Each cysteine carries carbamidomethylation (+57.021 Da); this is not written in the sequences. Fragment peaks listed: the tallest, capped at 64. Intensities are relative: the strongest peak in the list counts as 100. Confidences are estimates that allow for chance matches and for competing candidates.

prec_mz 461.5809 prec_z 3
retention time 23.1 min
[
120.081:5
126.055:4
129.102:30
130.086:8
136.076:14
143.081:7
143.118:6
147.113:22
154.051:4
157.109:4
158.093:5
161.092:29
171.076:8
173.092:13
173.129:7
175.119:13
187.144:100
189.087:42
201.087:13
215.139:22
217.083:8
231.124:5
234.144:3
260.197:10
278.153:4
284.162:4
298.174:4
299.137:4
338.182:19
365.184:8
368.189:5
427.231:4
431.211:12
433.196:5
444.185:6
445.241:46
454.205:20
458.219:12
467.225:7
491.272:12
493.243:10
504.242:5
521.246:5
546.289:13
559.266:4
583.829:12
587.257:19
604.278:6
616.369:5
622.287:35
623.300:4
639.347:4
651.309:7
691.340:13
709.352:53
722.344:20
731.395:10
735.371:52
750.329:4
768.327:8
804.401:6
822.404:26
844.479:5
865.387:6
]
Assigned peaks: 147.113 [y(1) +K]; 260.197 [y(2) +L]; 616.369 [y(5) +VEQ]; 731.395 [y(6) +D]; 844.479 [y(7) +L]; 491.272 [y(8)²⁺ +H]; 583.829 [y(10)²⁺ +GK]; 217.083 [b(2) +SE]; 129.102 [y(1)-H2O]; 130.086 [y(1)-NH3]; 639.347 [y(11)-H2O²⁺]; 521.246 [b(5)-H2O]; 189.087 [a(2)]
Top hit: SEGKHLDVEQLK (prob. 0.99)
Calculated mass: 1381.7201 Da | Error: +0.5 ppm | Bond coverage: 7 of 11 | Protein match: Uncharacterized protein (LOC127358080, A0A8C4EN34) | Position in protein: 166-177 | Measured neutral mass: 1381.721 Da | Order not shown by the fragments: S1-E2, G3-K4, V8-Q10
Likely co-fragmented peptide: TSLEQSMK, charge 2, m/z 462.23; its peaks: 278.153 [y(2)]; 365.184 [y(3)]; 431.211 [b(4)]; 493.243 [y(4)]; 622.287 [y(5)]; 735.371 [y(6)]; 822.404 [y(7)]

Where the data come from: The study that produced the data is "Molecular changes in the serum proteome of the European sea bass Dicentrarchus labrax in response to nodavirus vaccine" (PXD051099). The sample is from Dicentrarchus labrax. The study characterises the serum proteome of European sea bass by shotgun proteomics and compares serum from fish vaccinated against red-spotted grouper nervous necrosis nodavirus (RGNNV) with serum from unvaccinated fish. Experimental condition: material: blood serum. Digestion protease: trypsin. For these measurements the instrument was Orbitrap Exploris 480.